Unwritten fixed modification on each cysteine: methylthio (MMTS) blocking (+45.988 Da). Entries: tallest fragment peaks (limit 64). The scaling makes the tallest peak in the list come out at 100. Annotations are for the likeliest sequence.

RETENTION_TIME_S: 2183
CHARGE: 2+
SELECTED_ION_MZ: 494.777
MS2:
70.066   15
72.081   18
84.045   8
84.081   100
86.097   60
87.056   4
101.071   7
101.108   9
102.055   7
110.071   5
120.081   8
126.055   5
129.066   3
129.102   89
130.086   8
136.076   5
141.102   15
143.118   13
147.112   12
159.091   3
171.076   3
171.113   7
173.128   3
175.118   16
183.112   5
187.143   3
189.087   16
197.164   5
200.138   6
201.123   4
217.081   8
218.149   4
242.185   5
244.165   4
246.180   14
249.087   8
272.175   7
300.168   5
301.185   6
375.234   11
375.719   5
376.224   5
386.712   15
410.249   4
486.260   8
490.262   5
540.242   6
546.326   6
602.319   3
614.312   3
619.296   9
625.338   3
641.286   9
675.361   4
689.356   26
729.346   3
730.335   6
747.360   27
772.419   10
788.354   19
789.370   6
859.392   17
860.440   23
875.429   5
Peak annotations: 175.12 (y1 +R), 375.23 (y3 +LS), 490.26 (y4 +D), 619.30 (y5 +E), 747.36 (y6 +Q), 860.44 (y7 +L), 242.19 (b2 +KL), 614.31 (b5 +QED), 729.35 (y6-H2O), 730.34 (y6-NH3), 101.11 (a1), 486.26 (precursor-NH3 2+), 84.05 (Imm-E-H2O), 84.08 (Imm-K-NH3), 86.10 (Imm-L/I), 101.07 (Imm-Q), 102.06 (Imm-E)
Ranked matches: {"KLQEDLSR": "99%"}
Elemental formula: C41H73N13O15
Theoretical neutral mass: 987.5349 Da
Bonds covered: 6 of 7
Protein: DNA replication licensing factor MCM4 (MCM4, P30665)
Organism: Saccharomyces cerevisiae
Precursor neutral mass: 987.539 Da
Order not shown by the fragments: L6-S7
Further peaks fit a co-eluting peptide: KAFTSYDR [z=2] - 200.14 (b2), 540.24 (y4), 641.29 (y5), 788.35 (y6), 859.39 (y7)

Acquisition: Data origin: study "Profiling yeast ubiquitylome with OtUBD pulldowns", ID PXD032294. Taxon: Saccharomyces cerevisiae. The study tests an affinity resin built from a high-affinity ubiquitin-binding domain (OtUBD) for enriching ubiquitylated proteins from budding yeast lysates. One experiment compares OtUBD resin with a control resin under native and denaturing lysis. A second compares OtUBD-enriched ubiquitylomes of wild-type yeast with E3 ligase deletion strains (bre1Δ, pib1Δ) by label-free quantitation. Recorded for this sample: material: whole cell lysate, affinity pulldown eluate; medium: YPD; time: mid-exponential phase. Proteolysis: trypsin. The measurements were made on Q Exactive.